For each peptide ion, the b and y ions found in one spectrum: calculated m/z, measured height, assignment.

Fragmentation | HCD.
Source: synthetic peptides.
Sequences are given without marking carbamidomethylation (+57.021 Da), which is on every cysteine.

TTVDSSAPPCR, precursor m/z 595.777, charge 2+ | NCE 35
203.103	32 [b2+]
417.198	6 [b4+]
432.202	9 [y3+]
529.255	100 [y4+]
600.292	26 [y5+]
687.324	29 [y6+]
774.356	44 [y7+]
889.383	64 [y8+]
988.452	32 [y9+]

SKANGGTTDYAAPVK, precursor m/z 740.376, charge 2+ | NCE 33
147.113	31 [y1+]
216.134	55 [b2+]
246.181	8 [y2+]
287.171	24 [b3+]
343.234	100 [y3+]
401.214	8 [b4+]
414.271	32 [y4+]
416.693	1 [b9++]
458.236	3 [b5+]
485.308	11 [y5+]
498.225	3 [b10++]
515.257	2 [b6+]
533.744	4 [b11++]
569.262	2 [b12++]
616.305	3 [b7+]
617.789	1 [b13++]
648.372	23 [y6+]
696.859	14 [y14++]
717.353	2 [b8+]
832.380	11 [b9+]
864.446	14 [y8+]
965.494	10 [y9+]
995.443	5 [b10+]
1022.515	16 [y10+]
1066.480	9 [b11+]
1079.537	34 [y11+]
1137.517	27 [b12+]
1193.580	33 [y12+]
1264.617	55 [y13+]
1333.638	4 [b14+]

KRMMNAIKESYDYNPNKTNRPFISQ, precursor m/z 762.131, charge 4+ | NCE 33
147.076	100 [y1+]
234.108	80 [y2+]
285.203	8 [b2+]
331.167	7 [b5++]
366.686	12 [b6++]
423.228	6 [b7++]
487.275	11 [b8++]
489.908	9 [b12+++]
547.284	6 [b4+]
551.797	23 [b9++]
591.314	10 [y5+]
595.313	11 [b10++]
651.352	26 [y11++]
661.327	12 [b5+]
676.844	12 [b11++]
708.373	9 [y12++]
732.364	55 [b6+]
734.358	52 [b12++]
734.359	52 [y18+++]
789.905	11 [y13++]
815.889	15 [b13++]
845.448	55 [b7+]
847.418	12 [y14++]
861.458	22 [y7+]
872.911	27 [b14++]
962.505	45 [y8+]
972.466	11 [y16++]
1036.987	8 [y17++]
1090.600	13 [y9+]
1101.035	8 [y18++]
1204.643	6 [y10+]
1301.696	19 [y11+]

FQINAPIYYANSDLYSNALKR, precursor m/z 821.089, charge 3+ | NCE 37
175.119	100 [y1+]
276.134	96 [b2+]
303.214	24 [y2+]
389.218	90 [b3+]
601.378	28 [y5+]
688.410	67 [y6+]
851.473	81 [y7+]
964.557	78 [y8+]
1079.584	51 [y9+]
1166.616	49 [y10+]
1280.659	86 [y11+]
1351.696	96 [y12+]
1514.760	48 [y13+]

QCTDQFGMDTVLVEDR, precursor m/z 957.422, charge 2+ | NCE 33
175.119	51 [y1+]
289.096	25 [b2+]
290.146	34 [y2+]
390.144	7 [b3+]
419.188	46 [y3+]
505.171	17 [b4+]
518.257	38 [y4+]
631.341	38 [y5+]
633.230	5 [b5+]
730.409	14 [y6+]
831.457	42 [y7+]
946.484	33 [y8+]
1077.525	16 [y9+]
1134.546	100 [y10+]
1281.614	57 [y11+]
1409.673	13 [y12+]
1524.700	11 [y13+]
1625.748	18 [y14+]

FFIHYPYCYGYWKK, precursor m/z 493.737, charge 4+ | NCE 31
147.113	60 [y1+]
275.208	33 [y2+]
295.144	17 [b2+]
341.190	16 [y5++]
422.199	16 [y9+++]
422.721	16 [y6++]
461.287	45 [y3+]
502.737	25 [y7++]
522.240	46 [y11+++]
545.287	34 [b4+]
559.934	16 [y12+++]
584.268	20 [y8++]
608.957	6 [y13+++]
624.350	38 [y4+]
632.795	92 [y9++]
681.372	100 [y5+]
708.350	18 [b5+]
714.326	39 [y10++]
782.856	28 [y11++]
844.435	73 [y6+]
968.466	5 [b7+]
1004.466	52 [y7+]
1167.529	20 [y8+]
1264.582	25 [y9+]

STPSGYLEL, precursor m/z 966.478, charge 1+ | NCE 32
189.087	3 [b2+]
261.145	10 [y2+]
374.229	8 [y3+]
430.193	8 [b5+]
593.257	13 [b6+]
706.341	9 [b7+]
778.398	100 [y7+]
835.383	6 [b8+]
879.446	3 [y8+]

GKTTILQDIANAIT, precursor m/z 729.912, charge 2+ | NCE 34
120.066	21 [y1+]
186.124	59 [b2+]
233.150	57 [y2+]
287.171	13 [b3+]
304.187	2 [y3+]
388.219	19 [b4+]
489.267	4 [y5+]
501.303	46 [b5+]
521.301	7 [b10++]
578.322	7 [b11++]
613.841	49 [b12++]
614.387	36 [b6+]
742.446	27 [b7+]
857.473	49 [b8+]
970.557	37 [b9+]
1041.594	54 [b10+]
1155.637	25 [b11+]
1226.674	100 [b12+]

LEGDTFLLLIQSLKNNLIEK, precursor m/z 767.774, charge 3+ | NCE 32
147.113	14 [y1+]
243.134	100 [b2+]
276.155	30 [y2+]
300.155	11 [b3+]
389.239	18 [y3+]
415.182	13 [b4+]
502.324	6 [y4+]
516.230	13 [b5+]
529.814	1 [y9++]
593.843	8 [y10++]
616.366	8 [y5+]
650.385	13 [y11++]
663.298	9 [b6+]
706.927	21 [y12++]
730.409	20 [y6+]
763.469	31 [y13++]
776.383	8 [b7+]
820.011	32 [y14++]
858.504	23 [y7+]
889.467	10 [b8+]
893.545	22 [y15++]
900.499	2 [b16++]
944.069	21 [y16++]
971.588	11 [y8+]
1001.583	7 [y17++]
1002.551	9 [b9+]
1030.094	73 [y18++]
1058.620	34 [y9+]
1094.615	28 [y19++]
1186.679	32 [y10+]
1299.763	31 [y11+]
1412.847	23 [y12+]
1525.931	9 [y13+]

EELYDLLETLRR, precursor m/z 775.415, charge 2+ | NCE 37
175.119	56 [y1+]
259.092	65 [b2+]
372.177	18 [b3+]
394.243	8 [y6++]
450.785	100 [y7++]
508.298	8 [y8++]
545.352	13 [y4+]
589.830	6 [y9++]
646.372	31 [y10++]
650.267	5 [b5+]
674.394	7 [y5+]
710.893	10 [y11++]
787.478	13 [y6+]
900.562	9 [y7+]
1015.589	9 [y8+]
1178.653	5 [y9+]
1375.710	6 [b11+]

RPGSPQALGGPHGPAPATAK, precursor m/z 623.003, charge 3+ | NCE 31
147.113	4 [y1+]
218.150	2 [y2+]
319.198	1 [y3+]
347.685	1 [b7++]
404.227	1 [b8++]
425.233	1 [y9++]
461.249	1 [b10++]
473.759	1 [y10++]
487.287	2 [y5+]
502.270	1 [y11++]
530.780	2 [y12++]
578.305	3 [b12++]
606.815	3 [b13++]
622.841	13 [y14++]
623.326	100 [b6+]
655.377	2 [y7+]
690.860	6 [b15++]
694.363	2 [b7+]
712.399	4 [y8+]
774.905	4 [b17++]
825.429	3 [b18++]
855.950	1 [y19++]
860.948	3 [b19++]
864.469	1 [b9+]
921.490	2 [b10+]
1060.553	1 [y12+]
1155.602	1 [b12+]